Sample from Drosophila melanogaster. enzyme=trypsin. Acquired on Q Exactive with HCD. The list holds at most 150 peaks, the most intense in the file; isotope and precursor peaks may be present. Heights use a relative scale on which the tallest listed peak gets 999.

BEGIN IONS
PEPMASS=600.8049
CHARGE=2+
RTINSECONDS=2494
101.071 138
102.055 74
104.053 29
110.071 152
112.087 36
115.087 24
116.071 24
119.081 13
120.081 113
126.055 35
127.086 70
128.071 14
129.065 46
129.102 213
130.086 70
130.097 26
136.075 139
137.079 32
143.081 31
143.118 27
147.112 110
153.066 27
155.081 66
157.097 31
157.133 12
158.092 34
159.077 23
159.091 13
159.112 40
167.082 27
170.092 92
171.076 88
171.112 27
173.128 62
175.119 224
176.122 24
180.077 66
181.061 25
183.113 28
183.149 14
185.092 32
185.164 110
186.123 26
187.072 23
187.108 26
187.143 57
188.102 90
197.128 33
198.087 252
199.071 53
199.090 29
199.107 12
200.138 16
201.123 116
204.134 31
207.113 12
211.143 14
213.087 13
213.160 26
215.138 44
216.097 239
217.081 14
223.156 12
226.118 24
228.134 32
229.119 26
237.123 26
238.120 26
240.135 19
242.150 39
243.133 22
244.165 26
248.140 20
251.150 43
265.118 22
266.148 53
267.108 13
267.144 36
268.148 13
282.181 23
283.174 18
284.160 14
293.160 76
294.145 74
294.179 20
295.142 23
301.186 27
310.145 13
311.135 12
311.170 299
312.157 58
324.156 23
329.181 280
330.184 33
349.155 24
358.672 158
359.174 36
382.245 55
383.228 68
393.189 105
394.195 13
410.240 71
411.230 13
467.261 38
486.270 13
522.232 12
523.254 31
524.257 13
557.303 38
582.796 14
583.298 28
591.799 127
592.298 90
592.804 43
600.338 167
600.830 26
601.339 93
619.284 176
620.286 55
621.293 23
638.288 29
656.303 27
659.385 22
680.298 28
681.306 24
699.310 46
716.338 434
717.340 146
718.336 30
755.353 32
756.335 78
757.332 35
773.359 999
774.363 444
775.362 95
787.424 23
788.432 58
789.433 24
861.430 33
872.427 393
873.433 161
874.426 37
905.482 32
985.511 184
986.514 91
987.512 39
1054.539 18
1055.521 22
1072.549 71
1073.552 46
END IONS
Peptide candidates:
#1 QSLVGPPESMR (near certain, 99%)
Modified residues: none
Molecular formula: C50H85N15O17S
Mass error: -1.3 ppm
Share of listed intensity explained: 68%
Protein: Eukaryotic translation initiation factor 3 subunit C (eIF3c, A1ZAX1)
Position in protein: 690-700
Organism: Drosophila melanogaster
Residues the ladder does not order: S9-M10
Ion assignments: y7 at 773.359; y7 M+1 at 774.363; y6 at 716.338; y8 at 872.427; b3-18 at 311.170; b3 at 329.181; b2-18 at 198.087; b2 at 216.097; y1 at 175.119; int. VG-28 at 129.102; y9 at 985.511; y5 at 619.284; y8 M+1 at 873.433; y6^2+ at 358.672; y6 M+1 at 717.340; a1 at 101.071; precursor-18^2+ at 591.799; int. SL at 201.123; int. LV-28 at 185.164; y3 at 393.189; y7 M+2 at 775.362; y9 M+1 at 986.514; a2 at 188.102; precursor-18^2+ M+1 at 592.298; y7-17 at 756.335; imm E at 102.055; b4-18 at 410.240; y10 at 1072.549; int. GP-28 at 127.086; int. GP at 155.081; int. SL-28 at 173.128; b3-17 at 312.157; y5 M+1 at 620.286; b2-17 at 199.071; y10 M+1 at 1073.552; y6-17 at 699.310; precursor-18^2+ M+2 at 592.804; y9 M+2 at 987.512; b5-18 at 467.261; imm R-17 at 112.087; y6^2+ M+1 at 359.174; y7-17 M+1 at 757.332; y1-17 at 158.092; b3 M+1 at 330.184; y7-18 at 755.353; int. VG at 157.097; b2-18 M+1 at 199.090; imm M at 104.053; int. SL-18 at 183.113; a3 at 301.186; int. LV at 213.160; y1 M+1 at 176.122; y5 M+2 at 621.293; int. PPE at 324.156; y10-17 at 1055.521; y10-18 at 1054.539; int. ES at 217.081; y5^2+ at 310.145; y3 M+1 at 394.195; y4 at 522.232